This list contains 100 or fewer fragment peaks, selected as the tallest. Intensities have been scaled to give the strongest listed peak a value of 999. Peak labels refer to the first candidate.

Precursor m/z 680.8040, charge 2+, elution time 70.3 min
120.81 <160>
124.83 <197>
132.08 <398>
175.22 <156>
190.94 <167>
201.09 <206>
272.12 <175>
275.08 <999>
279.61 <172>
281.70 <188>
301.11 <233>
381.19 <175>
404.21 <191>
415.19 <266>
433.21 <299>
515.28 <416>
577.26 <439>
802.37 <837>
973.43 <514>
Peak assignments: 275.08 [b2+], 577.26 [y5+], 802.37 [y8+], 973.43 [y10+]
Assignment: NC[+57.0215]IGNPGAPDSMK (0.90)
Molecular formula: C54H89N17O20S2; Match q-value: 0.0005; Protein's organism: Physcomitrium patens; Precursor neutral mass: 1359.593 Da

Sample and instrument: In terms of species, the sample is from Physcomitrium patens. The study asks how loss of the plastid/mitochondrial glutathione reductase GR1 affects the moss proteome and redox balance. Wild-type background (redox sensor line) and gr1 knockout protonema were metabolically labelled with 15N and mixed, under low light or after 1 h of high light, with one label swap per light condition. Sample details: material: protonema; treatment: high light; time: 1 h; mixed genotypes: wild type background (plastid roGFP2 sensor line) and gr1 knockout. The protease used was trypsin. Fragmentation by HCD; spectra measured on Q Exactive.